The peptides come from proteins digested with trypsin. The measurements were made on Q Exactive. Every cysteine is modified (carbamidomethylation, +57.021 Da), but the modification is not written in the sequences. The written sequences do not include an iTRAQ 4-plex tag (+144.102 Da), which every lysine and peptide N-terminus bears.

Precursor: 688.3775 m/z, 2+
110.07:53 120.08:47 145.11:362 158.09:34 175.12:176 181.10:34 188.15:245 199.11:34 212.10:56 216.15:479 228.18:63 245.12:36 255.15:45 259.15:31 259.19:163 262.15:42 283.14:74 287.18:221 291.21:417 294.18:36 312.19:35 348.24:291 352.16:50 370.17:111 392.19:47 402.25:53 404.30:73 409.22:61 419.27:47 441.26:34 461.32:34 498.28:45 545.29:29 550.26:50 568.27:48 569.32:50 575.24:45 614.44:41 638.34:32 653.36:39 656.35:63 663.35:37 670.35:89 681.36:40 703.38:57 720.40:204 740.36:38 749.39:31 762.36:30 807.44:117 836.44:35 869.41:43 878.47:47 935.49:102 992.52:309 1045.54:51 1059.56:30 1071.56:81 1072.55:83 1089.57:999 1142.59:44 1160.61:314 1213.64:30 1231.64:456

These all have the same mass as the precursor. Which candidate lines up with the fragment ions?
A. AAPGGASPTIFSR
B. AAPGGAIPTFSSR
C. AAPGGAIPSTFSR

Which one? A, AAPGGASPTIFSR. A count of matched b and y ions gives 17 for A, 14 for B and 15 for C.

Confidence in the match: 0.99
Peak identities:
1089.57 → y11
216.15 → b1
145.11 → intact tag
1160.61 → y12
992.52 → y10
188.15 → a1
287.18 → b2
720.40 → y6
175.12 → y1
259.19 → a2
807.44 → y7
370.17 → int PGGAS
935.49 → y9
1072.55 → y11-NH3
1071.56 → y11-H2O
283.14 → int APGG
656.35 → b7
409.22 → y3
703.38 → y6-NH3
212.10 → int PGG
569.32 → b6
120.08 → imm F
392.19 → y3-NH3
878.47 → y8
498.28 → b5
1142.59 → y12-H2O
262.15 → y2
245.12 → y2-NH3
294.18 → int PTI-H2O
312.19 → int PTI
836.44 → b9-H2O
199.11 → int PT
181.10 → int PT-H2O
441.26 → b4
158.09 → y1-NH3
638.34 → b7-H2O
545.29 → y11^2